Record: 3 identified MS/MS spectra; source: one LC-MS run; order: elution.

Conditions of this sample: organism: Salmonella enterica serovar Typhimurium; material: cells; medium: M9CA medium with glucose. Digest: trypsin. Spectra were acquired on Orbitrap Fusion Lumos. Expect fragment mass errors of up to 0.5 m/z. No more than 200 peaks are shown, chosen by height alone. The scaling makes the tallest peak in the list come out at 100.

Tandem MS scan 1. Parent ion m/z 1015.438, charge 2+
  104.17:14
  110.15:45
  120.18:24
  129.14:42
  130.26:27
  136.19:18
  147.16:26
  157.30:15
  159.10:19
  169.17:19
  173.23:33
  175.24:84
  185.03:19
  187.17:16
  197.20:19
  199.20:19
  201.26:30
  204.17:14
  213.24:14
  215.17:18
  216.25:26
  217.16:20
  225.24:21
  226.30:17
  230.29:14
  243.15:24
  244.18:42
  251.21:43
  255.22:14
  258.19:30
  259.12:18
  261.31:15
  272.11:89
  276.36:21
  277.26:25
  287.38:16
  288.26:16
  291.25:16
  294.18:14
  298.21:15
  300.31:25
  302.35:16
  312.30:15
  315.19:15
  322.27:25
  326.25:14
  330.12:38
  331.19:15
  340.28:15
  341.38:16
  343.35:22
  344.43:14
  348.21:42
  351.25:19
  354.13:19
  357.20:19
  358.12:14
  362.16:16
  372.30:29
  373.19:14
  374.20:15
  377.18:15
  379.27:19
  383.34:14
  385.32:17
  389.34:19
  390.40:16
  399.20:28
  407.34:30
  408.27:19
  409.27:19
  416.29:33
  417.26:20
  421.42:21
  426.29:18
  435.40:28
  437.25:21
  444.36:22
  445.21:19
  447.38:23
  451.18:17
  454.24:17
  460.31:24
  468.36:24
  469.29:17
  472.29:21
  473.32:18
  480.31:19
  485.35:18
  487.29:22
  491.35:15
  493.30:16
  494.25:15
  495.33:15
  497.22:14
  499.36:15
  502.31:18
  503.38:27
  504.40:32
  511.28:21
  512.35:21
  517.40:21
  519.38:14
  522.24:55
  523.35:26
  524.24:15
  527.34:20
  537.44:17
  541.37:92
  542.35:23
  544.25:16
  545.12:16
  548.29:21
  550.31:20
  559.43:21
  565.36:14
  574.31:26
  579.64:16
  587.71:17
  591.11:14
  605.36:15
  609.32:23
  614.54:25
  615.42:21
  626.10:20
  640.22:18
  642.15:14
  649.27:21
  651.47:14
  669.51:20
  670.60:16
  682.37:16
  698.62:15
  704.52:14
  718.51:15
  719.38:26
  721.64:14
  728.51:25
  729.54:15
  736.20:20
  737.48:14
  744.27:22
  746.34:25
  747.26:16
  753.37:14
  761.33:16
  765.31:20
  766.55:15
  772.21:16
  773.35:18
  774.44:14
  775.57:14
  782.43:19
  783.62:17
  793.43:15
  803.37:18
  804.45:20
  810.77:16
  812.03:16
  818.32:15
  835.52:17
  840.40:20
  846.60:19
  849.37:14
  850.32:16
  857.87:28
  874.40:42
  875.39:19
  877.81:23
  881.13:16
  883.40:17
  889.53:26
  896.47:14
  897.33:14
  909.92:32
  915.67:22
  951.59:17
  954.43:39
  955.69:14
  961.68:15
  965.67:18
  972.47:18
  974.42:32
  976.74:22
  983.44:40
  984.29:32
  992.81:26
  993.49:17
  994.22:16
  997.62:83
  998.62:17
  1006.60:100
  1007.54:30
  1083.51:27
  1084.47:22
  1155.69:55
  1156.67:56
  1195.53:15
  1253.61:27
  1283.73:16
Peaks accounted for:
imm M: 104.17
imm F: 120.18
y1: 175.24
b2-H2O: 199.20
y2: 272.11
b3-H2O: 330.12
y3: 343.35
b3: 348.21
y4: 444.36
b4: 495.33
y5: 541.37
y5 isotope: 542.35
b5-H2O: 548.29
y6: 669.51
b7-H2O: 782.43
y9: 954.43
prec-H2O 2+: 1006.60
y10: 1083.51
y10 isotope: 1084.47
Putative peptide: DTMFAFSM(ox)EGNNQPTAPR, 0.99

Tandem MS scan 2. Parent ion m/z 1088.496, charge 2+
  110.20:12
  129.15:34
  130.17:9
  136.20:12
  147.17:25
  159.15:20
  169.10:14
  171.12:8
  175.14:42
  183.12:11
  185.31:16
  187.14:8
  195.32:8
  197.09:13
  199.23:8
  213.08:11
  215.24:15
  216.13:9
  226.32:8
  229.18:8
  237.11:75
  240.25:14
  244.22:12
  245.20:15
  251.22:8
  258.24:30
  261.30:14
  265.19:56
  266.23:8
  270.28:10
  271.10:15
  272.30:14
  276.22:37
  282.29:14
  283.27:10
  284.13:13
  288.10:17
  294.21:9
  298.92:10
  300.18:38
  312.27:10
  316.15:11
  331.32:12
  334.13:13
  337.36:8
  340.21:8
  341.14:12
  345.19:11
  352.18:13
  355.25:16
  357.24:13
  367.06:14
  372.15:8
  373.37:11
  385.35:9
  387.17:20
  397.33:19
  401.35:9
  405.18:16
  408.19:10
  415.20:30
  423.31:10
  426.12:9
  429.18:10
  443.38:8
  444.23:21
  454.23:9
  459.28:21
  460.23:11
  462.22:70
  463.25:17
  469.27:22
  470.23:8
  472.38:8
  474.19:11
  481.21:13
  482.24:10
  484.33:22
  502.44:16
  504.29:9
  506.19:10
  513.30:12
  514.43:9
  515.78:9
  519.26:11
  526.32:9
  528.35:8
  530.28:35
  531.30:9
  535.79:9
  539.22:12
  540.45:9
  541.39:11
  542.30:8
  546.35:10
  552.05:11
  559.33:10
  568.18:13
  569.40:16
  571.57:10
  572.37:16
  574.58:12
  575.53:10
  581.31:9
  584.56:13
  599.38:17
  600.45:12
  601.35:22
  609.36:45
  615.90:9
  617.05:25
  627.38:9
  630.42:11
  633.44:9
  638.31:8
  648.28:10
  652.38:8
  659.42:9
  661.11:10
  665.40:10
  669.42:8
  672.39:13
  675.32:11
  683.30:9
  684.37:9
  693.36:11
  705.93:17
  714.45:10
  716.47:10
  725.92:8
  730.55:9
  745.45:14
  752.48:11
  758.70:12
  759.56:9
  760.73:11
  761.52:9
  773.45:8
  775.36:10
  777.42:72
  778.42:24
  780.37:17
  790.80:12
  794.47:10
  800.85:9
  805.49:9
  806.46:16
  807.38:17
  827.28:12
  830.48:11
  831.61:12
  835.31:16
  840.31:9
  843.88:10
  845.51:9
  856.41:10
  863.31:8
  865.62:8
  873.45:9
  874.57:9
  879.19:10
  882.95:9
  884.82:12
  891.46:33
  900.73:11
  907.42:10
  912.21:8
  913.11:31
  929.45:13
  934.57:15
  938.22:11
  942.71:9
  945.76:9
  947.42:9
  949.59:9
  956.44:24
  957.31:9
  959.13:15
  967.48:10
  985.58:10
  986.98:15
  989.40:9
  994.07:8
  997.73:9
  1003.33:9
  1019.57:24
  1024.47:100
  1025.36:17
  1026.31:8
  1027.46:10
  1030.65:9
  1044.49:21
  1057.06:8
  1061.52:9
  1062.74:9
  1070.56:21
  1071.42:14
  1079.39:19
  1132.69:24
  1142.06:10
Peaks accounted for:
y1-H2O: 129.15
imm Y: 136.20
y1: 147.17
imm W: 159.15
a2: 237.11
b2: 265.19
y2: 276.22
b3: 352.18
y3: 462.22
y3 isotope: 463.25
y4: 609.36
y6: 777.42
y6 isotope: 778.42
b8-H2O: 863.31
y7: 891.46
y15 2+: 913.11
y8: 1019.57
b9: 1044.49
y9: 1132.69
Putative peptide: TYSPDSDDYLKNPAFWEK, 0.99

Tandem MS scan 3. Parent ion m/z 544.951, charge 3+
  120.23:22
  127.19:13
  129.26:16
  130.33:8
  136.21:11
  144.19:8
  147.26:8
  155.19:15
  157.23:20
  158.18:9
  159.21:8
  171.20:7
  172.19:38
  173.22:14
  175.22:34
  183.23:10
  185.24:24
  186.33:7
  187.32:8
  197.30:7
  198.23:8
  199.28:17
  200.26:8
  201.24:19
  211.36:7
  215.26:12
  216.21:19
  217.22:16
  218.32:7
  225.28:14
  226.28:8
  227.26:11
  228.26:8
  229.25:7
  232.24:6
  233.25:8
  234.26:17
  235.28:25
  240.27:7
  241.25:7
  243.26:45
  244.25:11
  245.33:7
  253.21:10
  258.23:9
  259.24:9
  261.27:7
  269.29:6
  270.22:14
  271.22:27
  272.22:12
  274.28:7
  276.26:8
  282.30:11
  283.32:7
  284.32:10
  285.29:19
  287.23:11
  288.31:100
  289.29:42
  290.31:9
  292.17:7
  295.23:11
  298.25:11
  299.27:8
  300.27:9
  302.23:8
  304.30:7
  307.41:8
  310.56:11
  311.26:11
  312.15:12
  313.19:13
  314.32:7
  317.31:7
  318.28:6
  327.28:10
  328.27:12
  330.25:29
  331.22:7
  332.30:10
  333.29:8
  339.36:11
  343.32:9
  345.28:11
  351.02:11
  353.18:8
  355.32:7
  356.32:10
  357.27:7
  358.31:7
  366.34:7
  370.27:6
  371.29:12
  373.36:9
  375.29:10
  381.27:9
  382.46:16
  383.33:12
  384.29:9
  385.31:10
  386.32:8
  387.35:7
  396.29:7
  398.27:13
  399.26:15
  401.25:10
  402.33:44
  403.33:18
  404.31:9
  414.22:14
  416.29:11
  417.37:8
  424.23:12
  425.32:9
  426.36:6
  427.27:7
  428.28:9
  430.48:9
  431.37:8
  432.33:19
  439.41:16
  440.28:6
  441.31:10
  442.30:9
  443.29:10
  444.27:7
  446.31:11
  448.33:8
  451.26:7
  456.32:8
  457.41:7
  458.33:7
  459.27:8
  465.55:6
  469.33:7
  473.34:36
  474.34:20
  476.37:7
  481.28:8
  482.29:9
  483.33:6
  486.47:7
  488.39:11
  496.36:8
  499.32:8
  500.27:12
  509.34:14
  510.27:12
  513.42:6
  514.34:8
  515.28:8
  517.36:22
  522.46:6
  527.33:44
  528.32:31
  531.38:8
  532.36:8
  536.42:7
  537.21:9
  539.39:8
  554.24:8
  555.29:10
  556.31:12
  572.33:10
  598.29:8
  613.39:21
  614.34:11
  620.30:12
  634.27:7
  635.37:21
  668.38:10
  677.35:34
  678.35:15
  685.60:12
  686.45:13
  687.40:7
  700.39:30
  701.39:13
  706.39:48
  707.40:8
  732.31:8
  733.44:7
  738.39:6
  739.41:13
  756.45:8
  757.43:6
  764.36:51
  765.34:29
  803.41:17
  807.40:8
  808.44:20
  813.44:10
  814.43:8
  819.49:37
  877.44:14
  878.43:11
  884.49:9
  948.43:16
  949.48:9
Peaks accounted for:
a2: 144.19
y1-H2O: 157.23
b2: 172.19
y1: 175.22
y2: 232.24
b3: 243.26
y3-H2O: 271.22
y3: 289.29
b4-NH3: 313.19
b4: 330.25
y4: 402.33
y9 2+: 439.41
b5-H2O: 441.31
b5: 459.27
y5: 473.34
y11 2+: 531.38
b6-NH3: 555.29
b6: 572.33
b7-NH3: 668.38
y7: 677.35
y7 isotope: 678.35
b8: 756.45
y8: 764.36
y8 isotope: 765.34
Putative peptide: GNASEILALSGM(ox)ALGGR, 0.99